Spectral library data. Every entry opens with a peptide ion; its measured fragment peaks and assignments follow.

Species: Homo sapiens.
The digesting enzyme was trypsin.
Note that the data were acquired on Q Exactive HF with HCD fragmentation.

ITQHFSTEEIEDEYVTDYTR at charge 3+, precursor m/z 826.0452
102.056  117 <imm(E)>
120.081  137 <imm(F)>
129.103  162
136.076  200 <imm(Y)>
157.134  76
175.120  124 <y1>
185.129  177
215.140  82 <b2>
240.134  178
245.078  86
268.166  378
286.176  394
335.209  77
353.219  91
381.250  158
439.232  127 <y3>
537.252  78 <b9++>
554.265  77 <y4>
627.788  406
655.302  422 <y5>
656.313  91
754.368  324 <y6>
755.359  105
874.963  77
875.963  104
917.435  212 <y7>
939.979  129
944.462  82 <b8>
977.417  95
997.499  250
1046.499  82 <y8>
1053.010  97
1053.525  92
1061.527  158
1073.488  291 <b9>
1118.075  80
1118.560  198
1161.500  151 <y9>
1254.567  1000
1290.554  89 <y10>
P(correct): 99%

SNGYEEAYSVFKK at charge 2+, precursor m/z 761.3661
110.072  161
129.103  825 <y1-H2O>
130.087  198 <y1-NH3>
136.076  989 <imm(Y)>
147.113  511 <y1>
157.061  262
175.119  219
185.055  158 <b2-NH3>
193.098  344 <internal-GY-CO>
202.082  828 <b2>
221.092  173 <internal-GY>
242.078  144 <b3-NH3>
259.104  862 <b3>
265.116  116
275.209  313 <y2>
276.171  402 <internal-FK>
290.114  123
299.062  228
301.059  145
303.407  509
357.067  149
360.023  136
376.163  264
377.146  748
394.172  248 <a4>
403.187  136
422.168  163 <b4>
422.278  523 <y3>
477.483  111
521.343  156 <y4>
608.379  320 <y5>
661.324  159
752.853  154 <precursor-NH3++>
771.440  387 <y6>
842.478  609 <y7>
971.520  601 <y8>
1016.435  132
1100.561  1000 <y9>
1263.613  237 <y10>
1320.631  386 <y11>
P(correct): 99%